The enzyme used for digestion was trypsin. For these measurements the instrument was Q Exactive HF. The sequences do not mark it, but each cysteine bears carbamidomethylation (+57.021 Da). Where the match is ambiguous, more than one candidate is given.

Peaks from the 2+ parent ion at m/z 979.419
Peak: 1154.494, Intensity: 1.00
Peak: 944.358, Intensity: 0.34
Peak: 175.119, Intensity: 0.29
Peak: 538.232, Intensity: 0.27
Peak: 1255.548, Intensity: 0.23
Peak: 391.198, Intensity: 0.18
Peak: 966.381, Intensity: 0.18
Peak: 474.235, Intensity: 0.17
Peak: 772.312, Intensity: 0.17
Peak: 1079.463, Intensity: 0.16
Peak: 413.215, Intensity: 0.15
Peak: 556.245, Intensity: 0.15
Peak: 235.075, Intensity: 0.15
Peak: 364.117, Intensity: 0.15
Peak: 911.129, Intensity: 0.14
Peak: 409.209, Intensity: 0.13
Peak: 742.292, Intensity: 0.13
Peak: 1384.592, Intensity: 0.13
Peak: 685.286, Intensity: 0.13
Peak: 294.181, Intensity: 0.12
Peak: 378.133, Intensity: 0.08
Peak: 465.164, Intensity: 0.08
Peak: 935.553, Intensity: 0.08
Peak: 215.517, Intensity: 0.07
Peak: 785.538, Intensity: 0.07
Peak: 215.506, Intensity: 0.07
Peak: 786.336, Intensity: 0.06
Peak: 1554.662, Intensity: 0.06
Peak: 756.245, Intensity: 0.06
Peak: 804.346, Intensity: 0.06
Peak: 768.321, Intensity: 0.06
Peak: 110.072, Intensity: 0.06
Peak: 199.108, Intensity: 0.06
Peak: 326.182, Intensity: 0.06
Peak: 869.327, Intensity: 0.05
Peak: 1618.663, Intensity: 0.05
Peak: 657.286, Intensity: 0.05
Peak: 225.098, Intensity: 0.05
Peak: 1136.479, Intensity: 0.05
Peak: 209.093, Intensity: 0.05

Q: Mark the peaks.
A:
* 326.182 = y3
* 413.215 = y4
* 657.286 = y6
* 772.312 = y7
* 944.358 = y9
* 1154.494 = y11
* 1255.548 = y12
* 1384.592 = y13
* 1618.663 = y15
* 804.346 = b7
* 869.327 = y8-H2O
* 1136.479 = y11-H2O
* 1554.662 = y15-CH4SO
* 209.093 = b2-H2O
* 409.209 = b4-H2O
* 556.245 = b5-H2O
* 685.286 = b6-H2O
* 786.336 = b7-H2O
* 199.108 = a2
* 225.098 = int(SH)
* 235.075 = int(SM[+15.9949])
* 364.117 = int(SM[+15.9949]E)
* 378.133 = int(M[+15.9949]ET)
* 465.164 = int(SM[+15.9949]ET)
* 110.072 = imm(H)

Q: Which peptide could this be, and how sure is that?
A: EPISM[+15.9949]ETPIGDDEDSHLG
Estimated confidence: confident
Also possible: none close